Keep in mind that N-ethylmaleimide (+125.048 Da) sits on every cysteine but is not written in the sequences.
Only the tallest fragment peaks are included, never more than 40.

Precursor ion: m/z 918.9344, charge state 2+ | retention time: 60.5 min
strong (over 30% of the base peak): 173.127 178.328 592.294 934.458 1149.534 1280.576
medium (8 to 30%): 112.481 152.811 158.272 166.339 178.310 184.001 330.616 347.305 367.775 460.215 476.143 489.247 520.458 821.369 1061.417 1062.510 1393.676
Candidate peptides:
1) TVENLMSQLDNPSSSSK (confidence 90%)
Mods: none
Cleavages seen: 7 of 16
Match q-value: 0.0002
Protein's organism: Rhodotorula toruloides
Observed mass: 1835.854 Da
Fragment annotation: y6 592.294 | y8 +DN 821.369 | y9 +L 934.458 | y10 +Q 1062.510 | y11 +S 1149.534 | y12 +M 1280.576 | y13 +L 1393.676 | a2 173.127

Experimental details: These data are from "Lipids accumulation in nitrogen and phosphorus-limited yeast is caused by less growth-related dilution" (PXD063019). Species listed for the study: Yarrowia lipolytica and Rhodotorula toruloides. Recorded for this sample: strain: IFO0880; material: cells; method: label-free data-dependent acquisition, Orbitrap Fusion Lumos. Protease: trypsin. Fragmentation technique: HCD.